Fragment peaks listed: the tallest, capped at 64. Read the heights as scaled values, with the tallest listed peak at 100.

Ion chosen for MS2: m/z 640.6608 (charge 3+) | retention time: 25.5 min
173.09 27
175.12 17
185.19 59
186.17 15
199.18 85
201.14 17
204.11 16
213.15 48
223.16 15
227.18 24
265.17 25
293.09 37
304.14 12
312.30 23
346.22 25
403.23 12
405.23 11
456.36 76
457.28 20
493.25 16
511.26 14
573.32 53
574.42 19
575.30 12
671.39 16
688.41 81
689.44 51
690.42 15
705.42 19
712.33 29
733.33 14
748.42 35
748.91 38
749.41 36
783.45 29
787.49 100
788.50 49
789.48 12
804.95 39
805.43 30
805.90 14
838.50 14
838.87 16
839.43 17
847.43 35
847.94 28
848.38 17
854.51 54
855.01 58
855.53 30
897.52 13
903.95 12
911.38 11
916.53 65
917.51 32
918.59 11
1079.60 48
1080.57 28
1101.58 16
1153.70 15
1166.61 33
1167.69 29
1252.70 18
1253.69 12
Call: LIEVGHGLGFNASNSGYGK
Certainty: very high
Alternatives: none
PTMs: none; Molecular formula: C85H130N24O27; Mass error: +3.6 ppm; Matched intensity: 23%; Bond coverage: 10 of 18; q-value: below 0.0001; Neutral mass: 1918.961 Da
Peak labels:
- 199.18: a2
- 204.11: y2
- 227.18: b2
- 493.25: y5-H2O
- 511.26: y5
- 688.41: b7-H2O
- 712.33: y7
- 733.33: y15++
- 748.91: b15++
- 783.45: y8
- 838.50: y17-H2O++
- 847.43: y17++
- 897.52: y9
- 903.95: y18++
- 1101.58: y11

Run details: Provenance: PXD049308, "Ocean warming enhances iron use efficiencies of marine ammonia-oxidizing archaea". The sample was taken from Nitrosopumilus maritimus SCM1. Sample conditions: strain: SCM1; material: whole cells; medium: trace metal clean medium with 1 mM ammonia. The digesting enzyme was trypsin. Instrument of acquisition: Orbitrap Fusion. Expect fragment mass errors of up to 0.5 m/z.